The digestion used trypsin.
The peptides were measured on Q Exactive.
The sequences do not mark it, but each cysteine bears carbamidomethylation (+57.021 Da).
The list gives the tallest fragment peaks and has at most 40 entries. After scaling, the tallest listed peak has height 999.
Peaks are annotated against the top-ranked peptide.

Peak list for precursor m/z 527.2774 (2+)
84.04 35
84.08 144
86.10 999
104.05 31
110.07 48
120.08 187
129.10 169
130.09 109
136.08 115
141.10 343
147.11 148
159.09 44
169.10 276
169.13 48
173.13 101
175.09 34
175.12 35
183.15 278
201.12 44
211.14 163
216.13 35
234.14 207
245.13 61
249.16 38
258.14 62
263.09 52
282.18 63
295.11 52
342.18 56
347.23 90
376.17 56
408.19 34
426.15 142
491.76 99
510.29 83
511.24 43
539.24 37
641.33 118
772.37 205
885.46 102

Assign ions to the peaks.
y1 147.11
y2 234.14
y3 347.23
y4 510.29
y5 641.33
y6 772.37
y7 885.46
y8(2+) 491.76
b2 169.10
b3 282.18
y1-H2O 129.10
y1-NH3 130.09
y2-H2O 216.13
a2 141.10
int(IS-CO) 173.13
int(PL-CO) 183.15
int(IS) 201.12
int(PL) 211.14
int(LM) 245.13
int(MM) 263.09
int(MY) 295.11
int(PLM) 342.18
int(LMM) 376.17
int(MYI) 408.19
int(MMY) 426.15
int(LMMY) 539.24
K-NH3 immonium 84.08
L/I immonium 86.10
M immonium 104.05
Y immonium 136.08

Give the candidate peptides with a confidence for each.
APLMMYISK
ID confidence: near certain

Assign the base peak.
Ion: L/I immonium. m/z: 86.10. Corresponds to the immonium ion of leucine or isoleucine.

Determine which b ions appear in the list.
b2 and b3.

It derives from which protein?
Eukaryotic translation elongation factor 2b (LOC127362013, A0A8C4NWY4), residues 397 to 405.

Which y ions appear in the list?
y1, y2, y3, y4, y5, y6, y7 and y8.